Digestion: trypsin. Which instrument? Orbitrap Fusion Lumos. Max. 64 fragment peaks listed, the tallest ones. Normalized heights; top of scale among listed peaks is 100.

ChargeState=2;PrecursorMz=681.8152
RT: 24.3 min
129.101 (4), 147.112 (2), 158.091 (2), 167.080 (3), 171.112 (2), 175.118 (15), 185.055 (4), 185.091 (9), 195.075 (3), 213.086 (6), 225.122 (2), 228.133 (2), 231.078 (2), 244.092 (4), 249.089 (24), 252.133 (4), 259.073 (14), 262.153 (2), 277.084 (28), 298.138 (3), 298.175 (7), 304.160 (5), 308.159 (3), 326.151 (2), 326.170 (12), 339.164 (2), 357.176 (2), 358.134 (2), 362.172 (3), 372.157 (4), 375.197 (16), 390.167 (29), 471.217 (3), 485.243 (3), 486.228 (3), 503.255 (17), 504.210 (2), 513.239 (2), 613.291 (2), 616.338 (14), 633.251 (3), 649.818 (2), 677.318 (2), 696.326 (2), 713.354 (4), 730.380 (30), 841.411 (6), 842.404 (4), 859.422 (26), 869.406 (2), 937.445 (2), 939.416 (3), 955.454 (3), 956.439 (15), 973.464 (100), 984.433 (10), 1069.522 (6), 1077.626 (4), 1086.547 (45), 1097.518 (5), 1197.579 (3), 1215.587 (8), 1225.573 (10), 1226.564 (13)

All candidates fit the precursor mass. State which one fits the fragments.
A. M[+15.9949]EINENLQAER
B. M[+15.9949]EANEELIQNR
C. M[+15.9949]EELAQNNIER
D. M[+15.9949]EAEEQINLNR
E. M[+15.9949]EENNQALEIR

A, that is, M[+15.9949]EINENLQAER. Matches (b and y ions) = 14 for A, 4 for B, 5 for C, 4 for D and 4 for E.

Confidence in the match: 99%
Assignments: 158.091 y1-NH3; 175.118 y1; 213.086 b2-CH4SO; 228.133 int. IN; 244.092 int. NE; 249.089 a2; 259.073 b2-H2O; 277.084 b2; 304.160 y2; 326.170 b3-CH4SO; 339.164 int. EIN-H2O; 357.176 int. EIN; 358.134 int. NEN; 362.172 a3; 372.157 b3-H2O; 375.197 y3; 390.167 b3; 471.217 int. INEN; 485.243 y4-H2O; 486.228 y4-NH3; 503.255 y4; 504.210 b4; 616.338 y5; 633.251 b5; 649.818 precursor-CH4SO 2+; 713.354 y6-NH3; 730.380 y6; 841.411 y7-H2O; 842.404 y7-NH3; 859.422 y7; 955.454 y8-H2O; 956.439 y8-NH3; 973.464 y8; 1069.522 y9-NH3; 1086.547 y9; 1197.579 y10-H2O; 1215.587 y10